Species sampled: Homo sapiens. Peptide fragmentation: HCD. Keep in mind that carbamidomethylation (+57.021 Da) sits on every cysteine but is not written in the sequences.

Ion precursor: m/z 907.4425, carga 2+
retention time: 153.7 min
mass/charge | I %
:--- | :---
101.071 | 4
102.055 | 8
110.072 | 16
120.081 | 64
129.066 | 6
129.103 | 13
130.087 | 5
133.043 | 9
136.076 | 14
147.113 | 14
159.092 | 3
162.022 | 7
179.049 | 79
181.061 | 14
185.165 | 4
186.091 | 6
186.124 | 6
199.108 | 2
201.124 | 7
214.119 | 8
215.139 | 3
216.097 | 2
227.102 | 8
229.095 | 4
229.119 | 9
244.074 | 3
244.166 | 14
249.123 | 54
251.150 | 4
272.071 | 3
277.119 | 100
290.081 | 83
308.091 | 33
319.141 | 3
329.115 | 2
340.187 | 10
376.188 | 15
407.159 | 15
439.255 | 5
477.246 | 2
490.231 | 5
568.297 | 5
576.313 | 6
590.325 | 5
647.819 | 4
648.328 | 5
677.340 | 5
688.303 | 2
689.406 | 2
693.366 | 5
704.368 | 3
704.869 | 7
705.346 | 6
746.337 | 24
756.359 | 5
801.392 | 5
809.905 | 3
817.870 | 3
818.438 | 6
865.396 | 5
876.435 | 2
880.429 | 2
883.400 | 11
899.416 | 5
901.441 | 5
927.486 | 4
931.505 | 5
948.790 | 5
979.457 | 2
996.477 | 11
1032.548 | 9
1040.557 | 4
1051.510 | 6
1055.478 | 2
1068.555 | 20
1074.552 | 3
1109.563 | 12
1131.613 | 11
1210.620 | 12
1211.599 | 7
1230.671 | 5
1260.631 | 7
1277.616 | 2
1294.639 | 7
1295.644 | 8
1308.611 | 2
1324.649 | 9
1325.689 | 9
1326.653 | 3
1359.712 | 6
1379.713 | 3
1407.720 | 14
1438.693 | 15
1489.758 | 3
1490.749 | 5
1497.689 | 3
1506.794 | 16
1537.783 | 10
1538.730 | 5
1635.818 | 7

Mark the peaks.
- 277.119: b(2)
- 290.081: y(2)-H2O
- 179.049: y(1)
- 120.081: imm. F
- 249.123: a(2)
- 308.091: y(2)
- 746.337: y(6)
- 1068.555: b(9)
- 110.072: imm. H
- 1506.794: b(13)
- 376.188: b(3)
- 1438.693: y(12)
- 407.159: y(3)
- 1407.720: b(12)
- 1109.563: y(9)
- 1210.620: y(10)
- 883.400: y(7)
- 996.477: y(8)
- 1537.783: y(13)
- 340.187: internal PEI
- 1324.649: y(11)
- 133.043: imm. C(cam)
- 229.119: internal EV
- 227.102: internal PE
- 1295.644: b(11) M+1
- 102.055: imm. E
- 214.119: internal VN
- 1294.639: b(11)
- 201.124: internal EV-CO
- 1635.818: b(14)
- 186.124: internal VN-CO
- 818.438: b(14)^2+
- 1051.510: b(9)-NH3
- 931.505: b(8)
- 568.297: internal PEIVE
- 865.396: y(7)-H2O
- 439.255: internal PEIV
- 801.392: b(7)-NH3
- 490.231: b(4)
- 1040.557: a(9)
- 229.095: internal NN
- 647.819: b(11)^2+
- 251.150: internal LH
- 215.139: internal TI
- 704.368: b(12)^2+
- 809.905: b(14)-NH3^2+
- 1489.758: b(13)-NH3
- 216.097: internal NT
- 688.303: b(6)-NH3
- 477.246: internal LHPE
- 1277.616: b(11)-NH3
- 199.108: internal PE-CO

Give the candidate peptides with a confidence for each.
FEVNNTILHPEIVEC
Confidence: 0.99

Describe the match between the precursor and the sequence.
The calculated m/z equals 907.4431; accordingly, the error equals -0.7 ppm.

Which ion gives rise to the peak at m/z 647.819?
m/z 647.819 is due to b(11)^2+, that is, the first 11 residues (FEVNNTILHPE), charge 2+.